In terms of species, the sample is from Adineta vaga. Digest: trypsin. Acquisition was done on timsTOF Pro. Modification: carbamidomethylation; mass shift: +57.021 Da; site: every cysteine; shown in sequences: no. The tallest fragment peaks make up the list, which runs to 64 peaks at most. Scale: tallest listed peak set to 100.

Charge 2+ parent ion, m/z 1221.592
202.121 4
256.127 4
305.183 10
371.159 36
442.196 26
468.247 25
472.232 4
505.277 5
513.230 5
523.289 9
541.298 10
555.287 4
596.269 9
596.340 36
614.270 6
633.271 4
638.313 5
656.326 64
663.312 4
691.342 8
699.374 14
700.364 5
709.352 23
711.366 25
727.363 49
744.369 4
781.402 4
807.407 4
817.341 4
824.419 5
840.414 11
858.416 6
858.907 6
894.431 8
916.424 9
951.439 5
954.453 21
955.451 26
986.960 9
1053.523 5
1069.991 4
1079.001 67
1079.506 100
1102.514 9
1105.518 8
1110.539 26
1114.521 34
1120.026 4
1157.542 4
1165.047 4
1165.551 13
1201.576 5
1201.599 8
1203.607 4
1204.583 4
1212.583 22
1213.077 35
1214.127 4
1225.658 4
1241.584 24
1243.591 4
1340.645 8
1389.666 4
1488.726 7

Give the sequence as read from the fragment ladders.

In neutral form, the 2+ precursor at m/z 1221.592 has a mass of 2441.169 Da.

Reading from the C-terminal end, the y series starts at water plus a proton (19.018):
y ion 305.183: +286.165 = an unassigned stretch
y ion 468.247: +163.064 = Y
y ion 596.340: +128.093 = K
y ion 711.366: +115.026 = D
y ion 840.414: +129.048 = E
y ion 954.453: +114.039 = N
y ion 1053.523: +99.070 = V
y ion 1110.539: +57.016 = G
y ion 1241.584: +131.045 = M
y ion 1340.645: +99.061 = V
Beyond the last y ion, up to the whole peptide (MH+): 1101.53 = an unassigned stretch

Stepping through the b ions from the N-terminus, beginning from a proton (1.007):
b ion 541.298: +540.291 = an unassigned stretch
b ion 656.326: +115.028 = D
b ion 727.363: +71.037 = A
b ion 824.419: +97.056 = P
b ion 955.451: +131.032 = M
b ion 1102.514: +147.063 = F
b ion 1201.599: +99.085 = V
b ion 1389.666: +188.067 = possibly G + M, or S + T
b ion 1488.726: +99.060 = V

That gives [540.291]DAPMFVMGVNEDKY[286.165]; these steps do not settle the rest.

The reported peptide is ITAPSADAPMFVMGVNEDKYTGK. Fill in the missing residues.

540.291 Da is ITAPSA, whose residues add up to 540.291.
286.165 Da is TGK, whose residues add up to 286.164.
Whole peptide: calculated 2441.161 Da, measured 2441.169.

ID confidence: very high
Fragment matches: y(3) 305.183; PSAD internal 371.159; PSADA internal 442.196; y(4) 468.247; b(6)-H2O 523.289; b(6) 541.298; y(5) 596.340; b(7)-H2O 638.313; b(7) 656.326; b(8)-H2O 709.352; y(6) 711.366; b(8) 727.363; y(13)++ 744.369; b(9) 824.419; y(7) 840.414; y(15)++ 858.416; y(17)++ 951.439; y(8) 954.453; b(10) 955.451; y(18)++ 986.960; y(9) 1053.523; y(20)-H2O++ 1069.991; y(20)++ 1079.001; y(20)++ 13C 1079.506; b(11) 1102.514; y(21)-H2O++ 1105.518; y(10) 1110.539; y(21)++ 1114.521; b(21)++ 1120.026; y(22)++ 1165.047; b(12) 1201.599; precursor-H2O++ 1212.583; precursor-NH3++ 1213.077; y(11) 1241.584; y(12) 1340.645; b(14) 1389.666; b(15) 1488.726